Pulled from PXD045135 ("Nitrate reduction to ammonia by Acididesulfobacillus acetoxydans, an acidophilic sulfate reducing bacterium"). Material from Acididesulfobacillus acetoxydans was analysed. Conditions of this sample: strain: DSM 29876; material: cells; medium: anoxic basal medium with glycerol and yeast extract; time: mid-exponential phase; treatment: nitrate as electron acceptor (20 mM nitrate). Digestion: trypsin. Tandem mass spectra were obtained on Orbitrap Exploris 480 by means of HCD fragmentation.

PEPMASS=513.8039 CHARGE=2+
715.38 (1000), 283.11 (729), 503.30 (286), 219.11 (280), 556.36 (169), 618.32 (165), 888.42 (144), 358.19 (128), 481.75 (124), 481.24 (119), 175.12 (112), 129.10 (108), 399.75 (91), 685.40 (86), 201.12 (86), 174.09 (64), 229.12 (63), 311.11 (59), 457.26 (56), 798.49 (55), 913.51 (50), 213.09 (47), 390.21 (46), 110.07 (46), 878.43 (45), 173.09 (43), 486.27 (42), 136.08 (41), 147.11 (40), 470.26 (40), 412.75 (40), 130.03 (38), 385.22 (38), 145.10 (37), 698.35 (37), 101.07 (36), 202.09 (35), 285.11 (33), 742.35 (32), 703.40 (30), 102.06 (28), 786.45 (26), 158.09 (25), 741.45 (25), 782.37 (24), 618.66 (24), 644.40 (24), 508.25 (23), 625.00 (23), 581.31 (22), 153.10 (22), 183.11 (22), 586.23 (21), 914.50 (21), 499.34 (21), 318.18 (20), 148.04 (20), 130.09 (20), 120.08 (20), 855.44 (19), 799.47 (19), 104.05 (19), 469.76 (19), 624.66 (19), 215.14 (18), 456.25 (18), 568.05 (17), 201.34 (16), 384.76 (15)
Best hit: LDLEGPVKR
P(correct): 0.99
Other candidates: none
Modifications: none
Formula: C45H79N13O14
Theoretical neutral mass: 1025.5869 Da
Error: +6.1 ppm
Share of listed intensity explained: 16%
Bond coverage: 6 of 8
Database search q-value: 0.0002
Protein: Thioredoxin reductase (DEACI_2540, A0A8S0X5R1)
Organism: Acididesulfobacillus acetoxydans
Interpreted peaks: y1 (175.12), y4 (499.34), y5 (556.36), y6 (685.40), y7 (798.49), y7(2+) (399.75), y8 (913.51), y8(2+) (457.26), b2 (229.12), y1-NH3 (158.09), a2 (201.12), immonium E (102.06)
Looks chimeric with: M[+15.9949]YPDLSQR [z=2] - b2 (311.11), y3 (390.21), y4 (503.30), y5 (618.32), y6 (715.38)